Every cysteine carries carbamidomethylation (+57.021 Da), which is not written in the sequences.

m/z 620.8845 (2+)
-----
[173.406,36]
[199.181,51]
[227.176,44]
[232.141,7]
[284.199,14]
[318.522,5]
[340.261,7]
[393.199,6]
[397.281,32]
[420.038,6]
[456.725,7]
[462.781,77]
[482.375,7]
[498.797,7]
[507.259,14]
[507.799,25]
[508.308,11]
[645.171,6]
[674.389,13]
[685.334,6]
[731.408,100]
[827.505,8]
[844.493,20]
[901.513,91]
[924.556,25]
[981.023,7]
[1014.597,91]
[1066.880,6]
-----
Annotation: 232.14 (y2 +GR), 674.39 (y6), 731.41 (y7 +G), 844.49 (y8 +I), 901.51 (y9 +G), 1014.60 (y10 +L), 507.80 (y10++), 227.18 (b2 +LI), 340.26 (b3 +L), 397.28 (b4 +G), 498.80 (y10-H2O++), 199.18 (a2), 284.20 (int. ILG)
Call: LILGIGETLVGR
Match probability: 99%
PTMs: none; Chemical formula: C56H101N15O16; Monoisotopic mass: 1239.7551 Da; Precursor error: -0.5 ppm; Intensity explained: 69%; Bond coverage: 6 of 11; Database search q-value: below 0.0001; Protein match: Putative adenylyltransferase/sulfurtransferase MoeZ (moeZ, A0A0D8FYZ0); Protein positions: 329-340; Measured neutral mass: 1239.754 Da

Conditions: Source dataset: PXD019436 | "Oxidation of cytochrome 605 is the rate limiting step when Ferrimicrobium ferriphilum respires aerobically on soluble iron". The sample is from Ferrimicrobium acidiphilum DSM 19497. Sample conditions: strain: DSM 19497; material: cells. Digestion of the proteins employed trypsin. Peptides were fragmented with HCD and the spectra were recorded on Orbitrap Fusion.